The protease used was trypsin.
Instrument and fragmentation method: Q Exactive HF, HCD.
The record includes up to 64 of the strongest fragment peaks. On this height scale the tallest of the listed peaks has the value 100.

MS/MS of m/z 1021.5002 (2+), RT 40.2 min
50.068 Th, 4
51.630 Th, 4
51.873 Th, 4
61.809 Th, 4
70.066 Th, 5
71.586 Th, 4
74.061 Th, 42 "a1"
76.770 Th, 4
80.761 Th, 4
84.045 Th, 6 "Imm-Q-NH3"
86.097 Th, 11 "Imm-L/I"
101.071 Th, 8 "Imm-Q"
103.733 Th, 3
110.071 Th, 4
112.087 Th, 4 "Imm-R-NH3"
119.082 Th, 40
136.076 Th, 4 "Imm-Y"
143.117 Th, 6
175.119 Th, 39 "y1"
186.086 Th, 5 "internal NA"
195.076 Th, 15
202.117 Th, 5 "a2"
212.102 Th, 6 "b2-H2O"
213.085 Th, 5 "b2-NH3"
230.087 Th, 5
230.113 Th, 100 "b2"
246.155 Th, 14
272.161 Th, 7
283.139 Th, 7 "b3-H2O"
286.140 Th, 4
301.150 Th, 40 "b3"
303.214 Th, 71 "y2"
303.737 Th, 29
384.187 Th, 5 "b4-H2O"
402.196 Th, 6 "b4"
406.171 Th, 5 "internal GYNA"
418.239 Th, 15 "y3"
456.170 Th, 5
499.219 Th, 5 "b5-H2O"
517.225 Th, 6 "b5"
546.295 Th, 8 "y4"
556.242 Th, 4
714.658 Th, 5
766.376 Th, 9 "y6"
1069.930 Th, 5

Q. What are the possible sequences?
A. TQATDGYNALQLGYQDKR
Confidence in the match: secure, 99%

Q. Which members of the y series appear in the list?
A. y1, y2, y3, y4 and y6.